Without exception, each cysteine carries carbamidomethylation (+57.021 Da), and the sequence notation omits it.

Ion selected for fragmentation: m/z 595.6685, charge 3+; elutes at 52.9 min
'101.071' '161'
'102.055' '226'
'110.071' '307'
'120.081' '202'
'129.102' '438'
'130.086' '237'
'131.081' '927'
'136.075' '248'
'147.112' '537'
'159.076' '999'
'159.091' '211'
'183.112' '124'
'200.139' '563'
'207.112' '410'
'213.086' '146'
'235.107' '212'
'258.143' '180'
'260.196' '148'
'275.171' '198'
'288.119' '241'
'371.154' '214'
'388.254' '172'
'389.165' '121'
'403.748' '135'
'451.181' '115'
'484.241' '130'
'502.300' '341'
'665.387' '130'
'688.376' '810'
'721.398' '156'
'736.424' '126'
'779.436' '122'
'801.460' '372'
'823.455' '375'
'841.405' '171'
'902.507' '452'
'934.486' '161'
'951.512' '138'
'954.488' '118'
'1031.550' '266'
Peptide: NIHKQ[+0.9840]VIQSAYEIIK, 80% or N[+0.9840]IHKQVIQSAYEIIK, 15%
Too few site-determining ions to place the modification firmly.
Organism: Homo sapiens | Precursor neutral mass: 1783.984 Da
Fragment ions, taking the likeliest candidate:
ion	m/z
immonium Q	101.07
immonium E	102.06
immonium H	110.07
y(1)-H2O	129.10
y(1)-NH3	130.09
immonium Y	136.08
y(1)	147.11
a(2)	200.14
y(2)	260.20
int SAYE	451.18
y(5)	665.39
b(6)	721.40
y(6)	736.42
y(13)++	779.44
y(7)	823.46
y(8)-NH3	934.49
y(8)	951.51
Likely also present: SAETLWNIQK [z=2] - b(2) 159.08, y(2) 275.17, b(3) 288.12, y(3) 388.25, b(4) 389.17, y(4) 502.30, y(5) 688.38, y(6) 801.46, y(7) 902.51, y(8) 1031.55

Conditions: The sample was taken from Homo sapiens. Sample details: material: ejaculated spermatozoa. Protease for the digest: trypsin. Which fragmentation method? HCD.